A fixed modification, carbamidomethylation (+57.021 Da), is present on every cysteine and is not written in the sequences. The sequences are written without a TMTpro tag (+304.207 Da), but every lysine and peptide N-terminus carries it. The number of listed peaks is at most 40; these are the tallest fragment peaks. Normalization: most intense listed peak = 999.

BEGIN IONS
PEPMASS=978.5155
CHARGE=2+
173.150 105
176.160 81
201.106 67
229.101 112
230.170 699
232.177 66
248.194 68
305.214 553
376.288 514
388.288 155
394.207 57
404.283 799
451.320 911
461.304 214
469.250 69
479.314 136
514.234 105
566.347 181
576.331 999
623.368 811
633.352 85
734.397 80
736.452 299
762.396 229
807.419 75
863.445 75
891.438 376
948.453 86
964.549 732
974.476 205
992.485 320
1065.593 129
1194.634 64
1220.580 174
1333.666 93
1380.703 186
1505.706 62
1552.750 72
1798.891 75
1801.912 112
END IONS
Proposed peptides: {"VGN(deam)GEETPMIGDK": "99%"}
Modifications: deamidation on N3
Elemental formula: C71[13C]14H140N16[15N]4O29S
Precursor mass error: -0.1 ppm
Intensity explained: 83%
Protein match: Peptidyl-prolyl cis-trans isomerase FKBP5 (FKBP5, Q13451)
Location: 40-52
Taxon: Homo sapiens
Order not shown by the fragments: P8-M9
Matched peaks: 576.331 is b3; 451.320 is y1; 623.368 is y3; 404.283 is b1; 964.549 is y6; 305.214 is cleaved tag; 376.288 is a1; 891.438 is b6; 992.485 is b7; 736.452 is y4; 762.396 is b5; 461.304 is b2; 974.476 is b7-H2O; 1380.703 is y10; 566.347 is y2; 1220.580 is b9; 1065.593 is y7; 229.101 is PM internal; 514.234 is PMIGD internal; 1333.666 is b10; 633.352 is b4; 734.397 is a5; 863.445 is a6; 1552.750 is y12; 201.106 is PM-CO internal; 1194.634 is y8; 1505.706 is b12

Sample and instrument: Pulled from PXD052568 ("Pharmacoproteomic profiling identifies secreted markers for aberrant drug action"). The sample was sourced from Homo sapiens. Conditions of this sample: strain: HepaRG. Digestion: trypsin.